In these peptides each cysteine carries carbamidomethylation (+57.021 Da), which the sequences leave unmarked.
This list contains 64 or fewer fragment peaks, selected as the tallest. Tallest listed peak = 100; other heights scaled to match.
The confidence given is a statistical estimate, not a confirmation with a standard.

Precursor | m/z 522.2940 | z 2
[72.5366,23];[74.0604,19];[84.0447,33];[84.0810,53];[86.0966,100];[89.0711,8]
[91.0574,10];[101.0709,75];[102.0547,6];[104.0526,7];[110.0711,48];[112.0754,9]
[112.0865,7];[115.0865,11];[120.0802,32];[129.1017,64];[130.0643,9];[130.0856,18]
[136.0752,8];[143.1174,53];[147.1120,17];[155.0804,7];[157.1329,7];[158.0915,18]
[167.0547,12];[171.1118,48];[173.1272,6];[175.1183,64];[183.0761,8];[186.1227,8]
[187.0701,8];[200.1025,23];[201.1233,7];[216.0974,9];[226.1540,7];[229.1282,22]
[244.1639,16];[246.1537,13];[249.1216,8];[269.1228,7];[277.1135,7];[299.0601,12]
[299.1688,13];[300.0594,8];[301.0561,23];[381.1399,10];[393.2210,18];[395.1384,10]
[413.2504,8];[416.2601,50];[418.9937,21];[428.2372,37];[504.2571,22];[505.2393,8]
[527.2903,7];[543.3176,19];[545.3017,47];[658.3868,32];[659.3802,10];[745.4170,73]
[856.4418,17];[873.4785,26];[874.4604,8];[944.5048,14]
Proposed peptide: VAQSLEGLAR - confident
Modified residues: none; Monoisotopic mass: 1042.5771 Da; Matched intensity: 58%; Cleavages seen: 8 of 9; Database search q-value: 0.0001; Species: Nitrospira moscoviensis; Observed mass: 1042.573 Da
Peak assignments: y1 175.1183, y2 246.1537, y4 416.2601, y5 545.3017, y6 658.3868, y7 745.4170, y8 873.4785, y9 944.5048, b2 171.1118, b3 299.1688, y1-NH3 158.0915, y2-NH3 229.1282, y5-H2O 527.2903, y8-NH3 856.4418, y8-H2O++ 428.2372, a2 143.1174, internal SL-CO 173.1272, internal EG 187.0701, internal AQ 200.1025, internal SL 201.1233, internal QS 216.0974, immonium E-H2O 84.0447, immonium L/I 86.0966, immonium Q 101.0709, immonium E 102.0547, immonium R-NH3 112.0865

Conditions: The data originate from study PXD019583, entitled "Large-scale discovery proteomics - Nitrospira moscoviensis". Sample: Nitrospira moscoviensis. Recorded for this sample: run type: fraction series; strain: M-1; genome: NZ_CP011801.1; material: cells; medium: NOB mineral salts medium with nitrite; setting: membrane bioreactor, steady state; extract: soluble protein fraction, high pH reversed-phase fractionated; fraction: high pH fraction 4. The protein sample was treated with trypsin for digestion. The data come from Q Exactive.